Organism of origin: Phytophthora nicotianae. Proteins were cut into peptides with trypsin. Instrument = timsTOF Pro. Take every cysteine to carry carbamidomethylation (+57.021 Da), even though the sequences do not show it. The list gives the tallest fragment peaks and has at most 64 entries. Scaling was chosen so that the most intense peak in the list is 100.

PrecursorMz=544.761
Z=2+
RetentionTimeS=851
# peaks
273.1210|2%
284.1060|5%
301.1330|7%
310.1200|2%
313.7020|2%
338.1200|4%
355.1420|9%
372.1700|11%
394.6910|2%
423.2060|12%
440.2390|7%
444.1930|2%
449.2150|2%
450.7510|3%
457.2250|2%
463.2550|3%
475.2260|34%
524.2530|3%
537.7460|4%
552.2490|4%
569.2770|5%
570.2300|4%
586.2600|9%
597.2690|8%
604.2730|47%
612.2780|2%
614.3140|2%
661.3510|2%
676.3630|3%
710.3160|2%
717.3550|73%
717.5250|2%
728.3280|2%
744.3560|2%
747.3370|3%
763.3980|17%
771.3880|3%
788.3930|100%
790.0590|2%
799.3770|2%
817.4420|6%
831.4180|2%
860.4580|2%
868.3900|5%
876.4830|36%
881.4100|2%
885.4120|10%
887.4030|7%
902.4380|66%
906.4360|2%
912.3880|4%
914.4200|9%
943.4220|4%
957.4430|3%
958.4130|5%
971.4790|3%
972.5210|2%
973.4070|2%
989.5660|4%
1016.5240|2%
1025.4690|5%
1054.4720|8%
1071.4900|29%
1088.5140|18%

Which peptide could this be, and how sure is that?
WNALEGQDR
Probability correct: 0.99

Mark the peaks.
273.12	y2-NH3
284.11	b2-NH3
301.13	b2
355.14	b3-NH3
372.17	b3
475.23	y4
586.26	y5-H2O
597.27	b5-NH3
604.27	y5
717.36	y6
788.39	y7
799.38	b7
885.41	y8-NH3
902.44	y8
1088.51	prec

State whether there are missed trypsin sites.
There are none.

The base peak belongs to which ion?
What appears at m/z 788.3930 is y7, namely the last 7 residues (ALEGQDR), charge 1+.

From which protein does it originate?
AP-2 complex subunit alpha (AM588_10003285, W2JM12), residues 879 to 887 (not unique: other genes encoding it, 1).

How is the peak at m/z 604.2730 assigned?
You are looking at y5 at m/z 604.2730, which corresponds to the last 5 residues (EGQDR), charge 1+.